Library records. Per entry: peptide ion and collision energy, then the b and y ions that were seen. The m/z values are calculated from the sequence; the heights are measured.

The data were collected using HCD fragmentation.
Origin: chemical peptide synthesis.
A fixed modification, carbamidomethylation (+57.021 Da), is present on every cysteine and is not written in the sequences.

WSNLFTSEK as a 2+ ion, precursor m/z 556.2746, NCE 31
peak 147.113 34 y1
peak 274.119 21 b2
peak 276.155 8 y2
peak 363.187 34 y3
peak 388.162 8 b3
peak 464.235 54 y4
peak 611.304 68 y5
peak 724.388 36 y6
peak 838.430 67 y7
peak 925.463 100 y8
peak 965.436 3 b8

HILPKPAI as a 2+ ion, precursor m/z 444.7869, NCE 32
peak 132.102 12 y1
peak 203.139 13 y2
peak 251.150 89 b2
peak 295.195 3 b5++
peak 300.192 100 y3
peak 343.721 25 b6++
peak 364.234 54 b3
peak 379.240 23 b7++
peak 428.287 19 y4
peak 525.340 37 y5
peak 589.382 10 b5
peak 638.424 52 y6
peak 751.508 10 y7

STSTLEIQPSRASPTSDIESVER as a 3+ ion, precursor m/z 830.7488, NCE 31
peak 175.119 13 y1
peak 189.087 22 b2
peak 304.162 2 y2
peak 377.167 4 b4
peak 403.230 2 y3
peak 490.262 16 y4
peak 566.778 4 y10++
peak 619.293 11 b6
peak 723.863 2 y13++
peak 732.377 23 b7
peak 767.379 4 y14++
peak 815.905 100 y15++
peak 822.415 1 b16++
peak 847.416 4 y7
peak 879.929 54 b17++
peak 934.448 7 y8
peak 936.471 76 b18++
peak 1000.992 97 b19++
peak 1035.495 4 y9
peak 1057.540 36 y19++
peak 1108.064 20 y20++
peak 1132.548 19 y10
peak 1151.580 33 y21++
peak 1219.580 5 y11
peak 1290.617 4 y12
peak 1358.691 4 b13

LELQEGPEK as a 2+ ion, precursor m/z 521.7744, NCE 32
peak 147.113 10 y1
peak 243.134 67 b2
peak 344.169 1 y6++
peak 356.218 5 b3
peak 373.208 10 y3
peak 400.711 8 y7++
peak 430.230 30 y4
peak 484.277 1 b4
peak 559.272 29 y5
peak 687.331 25 y6
peak 800.415 100 y7
peak 929.457 31 y8

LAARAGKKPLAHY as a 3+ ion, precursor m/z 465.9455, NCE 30
peak 182.081 19 y1
peak 185.128 14 b2
peak 256.166 2 b3
peak 300.661 56 y5++
peak 319.140 35 y2
peak 364.708 14 y6++
peak 390.177 19 y3
peak 398.761 79 b8++
peak 412.267 6 b4
peak 447.288 5 b9++
peak 457.266 5 y8++
peak 503.261 8 y4
peak 503.830 3 b10++
peak 539.348 13 b11++
peak 540.325 5 b6
peak 600.314 100 y5
peak 606.354 30 y11++
peak 607.878 44 b12++
peak 641.873 65 y12++
peak 668.420 76 b7
peak 728.409 5 y6
peak 796.515 25 b8

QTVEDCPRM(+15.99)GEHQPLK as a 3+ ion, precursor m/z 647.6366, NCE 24
peak 147.113 17 y1
peak 230.114 25 b2
peak 357.250 17 y3
peak 604.814 25 y10++
peak 684.829 58 y11++
peak 742.343 67 y12++
peak 806.864 100 y13++
peak 856.398 92 y14++
peak 906.922 17 y15++

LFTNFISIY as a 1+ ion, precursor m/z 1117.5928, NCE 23
peak 261.160 3 b2
peak 362.207 1 b3
peak 476.250 21 b4
peak 495.281 3 y4
peak 623.319 81 b5
peak 642.350 6 y5
peak 736.403 100 b6
peak 756.393 3 y6
peak 823.435 44 b7
peak 857.440 6 y7
peak 936.519 59 b8

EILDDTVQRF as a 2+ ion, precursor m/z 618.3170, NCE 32
peak 166.086 13 y1
peak 243.134 73 b2
peak 322.187 10 y2
peak 356.218 2 b3
peak 450.246 15 y3
peak 549.314 14 y4
peak 586.272 1 b5
peak 650.362 35 y5
peak 765.389 48 y6
peak 880.416 70 y7
peak 993.500 100 y8